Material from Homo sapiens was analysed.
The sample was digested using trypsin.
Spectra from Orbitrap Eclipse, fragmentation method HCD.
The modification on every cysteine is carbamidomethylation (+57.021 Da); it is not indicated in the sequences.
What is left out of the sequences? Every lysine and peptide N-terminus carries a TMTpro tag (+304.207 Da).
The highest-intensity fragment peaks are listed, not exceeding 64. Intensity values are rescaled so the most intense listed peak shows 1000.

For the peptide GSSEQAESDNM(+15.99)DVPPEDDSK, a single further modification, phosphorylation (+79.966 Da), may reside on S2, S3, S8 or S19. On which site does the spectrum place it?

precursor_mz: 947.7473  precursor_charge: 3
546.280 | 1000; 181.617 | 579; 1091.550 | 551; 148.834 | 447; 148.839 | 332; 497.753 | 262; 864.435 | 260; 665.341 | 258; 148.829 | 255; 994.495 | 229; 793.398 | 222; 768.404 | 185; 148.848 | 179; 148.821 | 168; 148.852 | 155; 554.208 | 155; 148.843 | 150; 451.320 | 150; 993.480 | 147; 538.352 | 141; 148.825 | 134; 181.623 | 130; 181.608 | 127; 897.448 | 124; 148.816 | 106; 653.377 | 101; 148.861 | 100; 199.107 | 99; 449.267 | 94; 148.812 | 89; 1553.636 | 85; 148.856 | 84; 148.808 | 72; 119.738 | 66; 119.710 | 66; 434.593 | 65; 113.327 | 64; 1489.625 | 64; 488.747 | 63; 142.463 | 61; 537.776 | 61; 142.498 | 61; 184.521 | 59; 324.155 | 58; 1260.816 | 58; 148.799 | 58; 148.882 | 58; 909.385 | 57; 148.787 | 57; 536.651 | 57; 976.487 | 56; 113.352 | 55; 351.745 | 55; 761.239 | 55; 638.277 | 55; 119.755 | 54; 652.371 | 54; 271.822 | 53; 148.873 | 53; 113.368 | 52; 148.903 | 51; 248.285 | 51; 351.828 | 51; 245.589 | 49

Modified at S8: GSSEQAES(+79.97)DNM(+15.99)DVPPEDDSK. The evidence from b4 at 665.341, b5 at 793.398 and b6 at 864.435 fits S8 and not S3. Compatible with b4 at 665.341, b5 at 793.398 and b6 at 864.435: S8. Not compatible: S2. Modification at S8 explains y6++ at 497.753, y7++ at 546.280 and y7 at 1091.550; modification at S19 does not.

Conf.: 0.99
Ion assignments: 451.320 y1, 538.352 y2, 653.377 y3, 768.404 y4, 897.448 y5, 994.495 y6, 497.753 y6++, 1091.550 y7, 546.280 y7++, 449.267 b2, 665.341 b4, 793.398 b5, 864.435 b6, 993.480 b7, 976.487 y6-H2O, 488.747 y6-H2O++, 1553.636 b12-H3PO4, 324.155 int. PPE, 554.208 int. PPEDD